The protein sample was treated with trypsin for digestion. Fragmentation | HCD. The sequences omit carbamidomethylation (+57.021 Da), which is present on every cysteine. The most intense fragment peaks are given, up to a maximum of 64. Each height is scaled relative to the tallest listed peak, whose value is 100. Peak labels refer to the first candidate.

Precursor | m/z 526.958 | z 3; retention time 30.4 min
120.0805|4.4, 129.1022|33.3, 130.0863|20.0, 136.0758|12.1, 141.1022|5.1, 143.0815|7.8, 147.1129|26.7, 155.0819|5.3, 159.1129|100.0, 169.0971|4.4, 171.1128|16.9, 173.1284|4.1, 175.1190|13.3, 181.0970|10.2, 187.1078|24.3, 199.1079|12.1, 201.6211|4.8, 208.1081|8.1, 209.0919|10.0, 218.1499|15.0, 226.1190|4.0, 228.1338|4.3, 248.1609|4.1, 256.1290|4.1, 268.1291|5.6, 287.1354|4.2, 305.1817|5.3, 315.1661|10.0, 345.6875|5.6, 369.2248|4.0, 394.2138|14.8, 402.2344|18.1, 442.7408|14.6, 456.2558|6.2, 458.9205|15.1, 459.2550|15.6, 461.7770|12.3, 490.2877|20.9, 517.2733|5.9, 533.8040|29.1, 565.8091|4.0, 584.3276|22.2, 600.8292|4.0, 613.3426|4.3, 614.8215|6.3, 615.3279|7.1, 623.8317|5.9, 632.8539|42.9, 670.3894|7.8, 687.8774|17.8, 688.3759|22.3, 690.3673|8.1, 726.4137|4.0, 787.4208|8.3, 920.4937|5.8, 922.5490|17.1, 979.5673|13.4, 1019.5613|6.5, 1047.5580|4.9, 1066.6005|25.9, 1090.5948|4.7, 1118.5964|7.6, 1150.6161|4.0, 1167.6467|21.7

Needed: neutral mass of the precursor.
From (m/z − 1.00728) × 3 we get 1577.852 Da.

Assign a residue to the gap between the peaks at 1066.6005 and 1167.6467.
Peak-to-peak difference 101.0462; matches threonine (T), residue mass 101.0477.

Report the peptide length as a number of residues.
The peptide has 16 residues.

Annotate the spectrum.
129.1022: y1-H2O
130.0863: y1-NH3
147.1129: y1
155.0819: GP internal
159.1129: a2
169.0971: b2-H2O
171.1128: PT-CO internal
181.0970: PT-H2O internal
187.1078: b2
199.1079: PT internal
218.1499: y2
226.1190: QP internal
228.1338: VQ internal
315.1661: b3
461.7770: y9²⁺
490.2877: y10²⁺
533.8040: y11²⁺
584.3276: y12²⁺
632.8539: y13²⁺
687.8774: y14-H2O²⁺
688.3759: y14-NH3²⁺
922.5490: y9
979.5673: y10
1066.6005: y11
1150.6161: y12-NH3
1167.6467: y12

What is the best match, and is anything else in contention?
SVQPTSGPGPRPSLAK
Conf.: 0.99
Other contenders: -

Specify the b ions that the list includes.
b2 and b3.